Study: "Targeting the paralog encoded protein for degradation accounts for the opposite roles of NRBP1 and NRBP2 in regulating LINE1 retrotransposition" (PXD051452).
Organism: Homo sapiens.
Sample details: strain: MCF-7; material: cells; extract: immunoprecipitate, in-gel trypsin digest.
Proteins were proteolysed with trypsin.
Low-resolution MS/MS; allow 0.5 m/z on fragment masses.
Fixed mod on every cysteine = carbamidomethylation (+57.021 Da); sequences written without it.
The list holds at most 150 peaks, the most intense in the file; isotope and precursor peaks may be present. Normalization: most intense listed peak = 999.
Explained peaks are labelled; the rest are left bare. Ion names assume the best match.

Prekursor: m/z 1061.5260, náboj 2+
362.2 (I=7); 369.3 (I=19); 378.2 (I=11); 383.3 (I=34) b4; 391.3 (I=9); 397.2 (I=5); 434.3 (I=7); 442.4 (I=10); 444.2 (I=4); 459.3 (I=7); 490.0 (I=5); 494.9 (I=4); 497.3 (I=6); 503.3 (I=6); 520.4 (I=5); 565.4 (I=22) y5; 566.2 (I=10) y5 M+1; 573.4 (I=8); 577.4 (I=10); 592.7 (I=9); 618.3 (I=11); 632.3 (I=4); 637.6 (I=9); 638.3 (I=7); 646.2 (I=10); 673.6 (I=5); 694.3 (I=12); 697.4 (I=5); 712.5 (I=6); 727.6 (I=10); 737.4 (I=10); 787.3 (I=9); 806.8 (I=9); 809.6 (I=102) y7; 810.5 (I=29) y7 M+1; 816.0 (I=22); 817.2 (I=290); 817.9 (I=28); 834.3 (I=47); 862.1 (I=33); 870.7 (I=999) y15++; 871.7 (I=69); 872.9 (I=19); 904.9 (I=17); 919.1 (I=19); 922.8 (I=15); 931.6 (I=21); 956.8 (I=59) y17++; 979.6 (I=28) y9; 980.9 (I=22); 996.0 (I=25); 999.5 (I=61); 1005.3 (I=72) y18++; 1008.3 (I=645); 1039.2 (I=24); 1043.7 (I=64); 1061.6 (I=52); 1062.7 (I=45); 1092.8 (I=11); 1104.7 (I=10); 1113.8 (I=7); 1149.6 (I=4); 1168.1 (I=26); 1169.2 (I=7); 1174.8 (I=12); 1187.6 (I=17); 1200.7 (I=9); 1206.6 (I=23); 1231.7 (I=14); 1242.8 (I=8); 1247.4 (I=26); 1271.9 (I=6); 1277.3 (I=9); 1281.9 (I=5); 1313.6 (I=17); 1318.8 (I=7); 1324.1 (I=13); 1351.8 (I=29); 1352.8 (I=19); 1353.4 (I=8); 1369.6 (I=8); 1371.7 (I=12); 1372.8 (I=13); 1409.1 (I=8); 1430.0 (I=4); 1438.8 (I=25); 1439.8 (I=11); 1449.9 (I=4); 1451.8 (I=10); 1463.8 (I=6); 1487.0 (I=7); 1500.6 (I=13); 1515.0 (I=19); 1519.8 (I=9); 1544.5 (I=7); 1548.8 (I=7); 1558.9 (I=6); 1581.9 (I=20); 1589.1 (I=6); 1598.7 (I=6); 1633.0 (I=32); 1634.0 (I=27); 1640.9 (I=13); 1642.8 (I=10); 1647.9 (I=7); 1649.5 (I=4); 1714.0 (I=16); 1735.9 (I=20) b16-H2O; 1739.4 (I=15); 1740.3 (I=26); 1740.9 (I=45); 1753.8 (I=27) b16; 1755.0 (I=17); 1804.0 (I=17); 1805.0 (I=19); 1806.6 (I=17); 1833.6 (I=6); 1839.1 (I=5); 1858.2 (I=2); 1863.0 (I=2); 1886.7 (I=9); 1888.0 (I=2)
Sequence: LPGDPPCW[Dioxidation]TSGLPFPVPPR
Confidence: 85%
Modifications: dioxidation on W8; Formula: C98H144N24O27S; Theoretical neutral mass: 2121.0353 Da; Cleavages seen: 7 of 18; From protein: Nuclear receptor corepressor 2 (NCOR2, Q9Y618); Protein positions: 1042-1060; Species: Homo sapiens; Precursor neutral mass: 2121.037 Da